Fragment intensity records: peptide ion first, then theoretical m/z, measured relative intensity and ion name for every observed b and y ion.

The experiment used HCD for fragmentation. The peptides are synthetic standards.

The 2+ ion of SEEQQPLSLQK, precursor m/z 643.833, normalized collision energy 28
147.113	11	y1
217.082	31	b2
275.171	15	y2
343.216	1	y6(2+)
346.124	12	b3
388.255	5	y3
471.274	1	y8(2+)
474.183	12	b4
475.287	16	y4
535.796	2	y9(2+)
588.372	2	y5
602.242	13	b5
685.424	100	y6
813.483	14	y7
941.541	12	y8
1012.495	3	b9
1070.584	17	y9
1140.553	1	b10

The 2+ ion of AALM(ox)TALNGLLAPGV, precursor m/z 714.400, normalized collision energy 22
272.160	100	y3
343.198	13	y4
403.201	1	b4
456.282	2	y5
575.286	2	b6
626.387	1	y7
688.370	2	b7
740.430	1	y8
802.413	2	b8
853.514	1	y9
859.434	2	b9
972.518	7	b10
1085.602	9	b11
1156.639	29	b12

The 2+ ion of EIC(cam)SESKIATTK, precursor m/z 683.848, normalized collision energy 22
147.113	7	y1
243.134	13	b2
248.160	12	y2
349.208	9	y3
403.165	12	b3
420.245	17	y4
482.769	5	y9(2+)
533.329	7	y5
562.784	100	y10(2+)
619.326	28	y11(2+)
661.424	5	y6
748.456	18	y7
877.499	6	y8
947.450	11	b8
964.531	25	y9
1018.487	8	b9
1119.535	5	b10
1124.562	33	y10

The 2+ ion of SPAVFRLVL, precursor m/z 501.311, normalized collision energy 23
132.102	17	y1
185.092	33	b2
231.170	13	y2
256.129	52	b3
329.687	4	b6(2+)
355.198	40	b4
386.229	20	b7(2+)
409.268	5	y7(2+)
435.763	63	b8(2+)
457.795	68	y8(2+)
500.355	11	y4
502.266	5	b5
647.424	100	y5
658.367	4	b6
746.492	42	y6
771.451	32	b7
817.529	84	y7
870.520	18	b8

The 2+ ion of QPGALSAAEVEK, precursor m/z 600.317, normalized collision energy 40
147.113	83	y1
226.119	100	b2
276.155	27	y2
283.140	33	b3
354.177	19	b4
375.224	31	y3
504.266	16	y4
536.288	17	y11(2+)
554.293	7	b6
575.304	21	y5
646.341	21	y6
733.373	58	y7
846.457	30	y8
917.494	13	y9
974.515	30	y10

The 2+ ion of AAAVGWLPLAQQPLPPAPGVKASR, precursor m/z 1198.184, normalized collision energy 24
175.119	8	y1
214.119	6	b3
262.151	3	y2
313.187	4	b4
333.188	9	y3
370.208	4	b5
461.283	5	y4
556.288	26	b6
669.372	52	b7
714.426	32	y7
766.425	4	b8
864.002	68	y17(2+)
879.509	8	b9
882.516	8	y9
920.544	24	y18(2+)
950.546	12	b10
979.568	100	y10
1013.583	10	y19(2+)
1042.094	13	y20(2+)
1078.604	10	b11
1091.628	12	y21(2+)
1092.652	5	y11
1127.147	5	y22(2+)
1206.663	26	b12
1317.764	16	y13
1416.800	24	b14
1445.822	17	y14
1516.859	9	y15
1681.942	4	b17
1726.996	64	y17
1840.080	7	y18

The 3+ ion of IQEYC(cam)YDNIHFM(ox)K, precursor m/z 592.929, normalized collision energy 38
147.113	35	y1
242.150	100	b2
289.641	9	y4(2+)
294.148	70	y2
346.183	4	y5(2+)
371.193	27	b3
403.205	2	y6(2+)
441.217	66	y3
460.718	6	y7(2+)
534.256	4	b4
542.250	12	y8(2+)
578.276	74	y4
622.265	10	y9(2+)
691.360	11	y5
694.286	1	b5
703.797	2	y10(2+)
805.403	13	y6
920.429	22	y7
1083.493	19	y8
1243.523	7	y9
1406.587	1	y10